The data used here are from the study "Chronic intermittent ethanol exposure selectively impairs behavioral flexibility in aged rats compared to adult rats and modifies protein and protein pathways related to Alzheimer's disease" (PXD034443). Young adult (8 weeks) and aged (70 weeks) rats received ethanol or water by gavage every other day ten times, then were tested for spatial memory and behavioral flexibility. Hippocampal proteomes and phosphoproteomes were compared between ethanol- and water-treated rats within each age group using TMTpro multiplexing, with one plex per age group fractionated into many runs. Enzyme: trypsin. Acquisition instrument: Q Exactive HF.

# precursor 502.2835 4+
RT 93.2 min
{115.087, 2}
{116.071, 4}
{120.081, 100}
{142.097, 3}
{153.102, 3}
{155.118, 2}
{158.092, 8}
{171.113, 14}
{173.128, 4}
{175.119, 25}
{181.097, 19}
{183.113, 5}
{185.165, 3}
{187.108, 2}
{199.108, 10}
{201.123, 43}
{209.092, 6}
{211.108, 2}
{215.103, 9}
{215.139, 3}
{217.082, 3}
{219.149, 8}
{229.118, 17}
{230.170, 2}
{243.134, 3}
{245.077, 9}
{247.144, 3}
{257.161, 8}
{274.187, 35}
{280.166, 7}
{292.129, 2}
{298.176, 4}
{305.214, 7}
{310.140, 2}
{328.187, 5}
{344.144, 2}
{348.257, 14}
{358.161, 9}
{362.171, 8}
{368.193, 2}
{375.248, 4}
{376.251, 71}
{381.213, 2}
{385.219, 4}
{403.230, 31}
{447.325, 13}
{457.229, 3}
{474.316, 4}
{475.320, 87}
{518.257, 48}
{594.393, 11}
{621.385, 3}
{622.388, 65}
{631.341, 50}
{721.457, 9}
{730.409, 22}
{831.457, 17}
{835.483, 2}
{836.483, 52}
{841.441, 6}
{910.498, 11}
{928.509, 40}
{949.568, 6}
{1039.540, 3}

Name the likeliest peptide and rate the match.
(+304.21)-AVFVDLEPTVIDEVR [0.99]

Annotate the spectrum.
mz,ion
120.081,Imm-F
158.092,y1-NH3
171.113,internal-PT-CO
173.128,internal-TV-CO
175.119,y1
181.097,internal-PT-H2O
183.113,internal-TV-H2O
187.108,internal-VD-CO
199.108,internal-PT
201.123,internal-TV
215.103,internal-VD
215.139,internal-LE-CO
217.082,internal-DE-CO
219.149,internal-VF-CO
229.118,internal-DL
243.134,internal-LE
245.077,internal-DE
247.144,internal-VF
257.161,y2-NH3
274.187,y2
280.166,internal-PTV-H2O
298.176,internal-PTV
305.214,tag ion
328.187,internal-VDL
344.144,internal-DEV
348.257,a1
358.161,internal-DLE
362.171,internal-FVD
376.251,b1
385.219,y3-H2O
403.230,y3
447.325,a2
457.229,internal-VDLE
475.320,b2
518.257,y4
594.393,a3
622.388,b3
631.341,y5
721.457,b4
730.409,y6
831.457,y7
836.483,b5
910.498,y8-H2O
928.509,y8
949.568,b6
1039.540,y9-H2O

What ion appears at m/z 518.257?
The annotation at m/z 518.257 is y4, which stands for the last 4 residues (DEVR), charge 1+.

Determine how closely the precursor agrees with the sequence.
Error -0.4 ppm vs. calculated m/z 502.2837.

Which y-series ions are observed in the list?
y1, y2, y3, y4, y5, y6, y7 and y8.

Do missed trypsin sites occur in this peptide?
No missed cleavages.